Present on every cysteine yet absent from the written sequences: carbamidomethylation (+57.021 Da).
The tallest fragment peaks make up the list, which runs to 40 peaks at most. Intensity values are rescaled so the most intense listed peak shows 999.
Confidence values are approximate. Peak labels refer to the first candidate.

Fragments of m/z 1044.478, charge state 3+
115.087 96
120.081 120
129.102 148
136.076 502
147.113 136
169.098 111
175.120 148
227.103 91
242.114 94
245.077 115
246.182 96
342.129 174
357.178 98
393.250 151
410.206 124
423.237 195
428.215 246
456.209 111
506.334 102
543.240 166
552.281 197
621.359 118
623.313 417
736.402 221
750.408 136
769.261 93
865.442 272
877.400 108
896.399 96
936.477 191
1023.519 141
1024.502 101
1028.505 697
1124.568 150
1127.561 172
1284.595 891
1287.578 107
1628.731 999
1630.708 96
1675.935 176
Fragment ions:
| m/z | ion |
|---|---|
| 175.120 | y1 |
| 423.237 | y3 |
| 552.281 | y4 |
| 623.313 | y5 |
| 736.402 | y6 |
| 865.442 | y7 |
| 1028.505 | y8 |
| 1628.731 | y13 |
| 896.399 | y14 2+ |
| 357.178 | b4 |
| 428.215 | b5 |
| 242.114 | b3-H2O |
| 410.206 | b5-H2O |
| 169.098 | int AP |
| 227.103 | int PE |
| 245.077 | int ED |
| 342.129 | int PED |
| 456.209 | int PGTAE |
| 543.240 | int PGTAES |
| 120.081 | Imm-F |
| 136.076 | Imm-Y |
Peptide: TSAPAPGTAESPVSSYPEDCVYEIAEFTR [90%]
Monoisotopic mass: 3130.4077 Da
Matched intensity: 62%
Bond coverage: 11 of 28
Protein match: MIF4G domain-containing protein (Tb08.29H22.940, Q57VY5)
Residues: 66-94
Stretches of unproven order: T1-P4, P6-S15, P17-V21, F27-T28

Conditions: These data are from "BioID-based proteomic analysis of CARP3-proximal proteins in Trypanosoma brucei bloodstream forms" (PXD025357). Sample organism: Trypanosoma brucei. Conditions of this sample: material: cells; time: bloodstream form. The digestion used trypsin. Data acquired on Q Exactive. Where isotope peaks gave a fragment's charge, it was converted to its singly charged m/z.